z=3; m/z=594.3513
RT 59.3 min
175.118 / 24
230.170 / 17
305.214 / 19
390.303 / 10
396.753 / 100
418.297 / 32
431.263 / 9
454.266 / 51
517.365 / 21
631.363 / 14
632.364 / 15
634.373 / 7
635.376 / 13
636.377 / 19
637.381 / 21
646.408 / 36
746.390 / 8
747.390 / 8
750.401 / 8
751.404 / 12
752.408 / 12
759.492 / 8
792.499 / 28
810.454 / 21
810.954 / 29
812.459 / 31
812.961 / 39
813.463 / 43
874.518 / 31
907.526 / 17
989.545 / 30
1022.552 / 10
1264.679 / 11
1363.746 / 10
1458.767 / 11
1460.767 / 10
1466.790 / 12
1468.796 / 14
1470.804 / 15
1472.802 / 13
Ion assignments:
y1: 175.118
y4: 792.499
y4(2+): 396.753
y5: 907.526
y5(2+): 454.266
y6: 1022.552
y8: 1264.679
y9: 1363.746
b1: 418.297
b2: 517.365
b3: 646.408
b4: 759.492
b5: 874.518
b6: 989.545
a1: 390.303
cleaved tag: 305.214
Possible peptides:
- [TMTpro]-LVEIDN[Deamidated]GK[TMTpro]QR | confident
Modified residues: a TMTpro tag on the N-terminus, deamidation on N6 and a TMTpro tag on K8
Elemental formula: C65[13C]14H135N17[15N]4O24
Monoisotopic mass: 1780.0340 Da
Intensity explained: 52%
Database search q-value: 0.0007
Taxon: Homo sapiens
Order not shown by the fragments: G7-Q9

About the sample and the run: Origin (species): Homo sapiens. The proteins had been digested by trypsin. Instrument used: Orbitrap Exploris 480. Fragmentation used: HCD.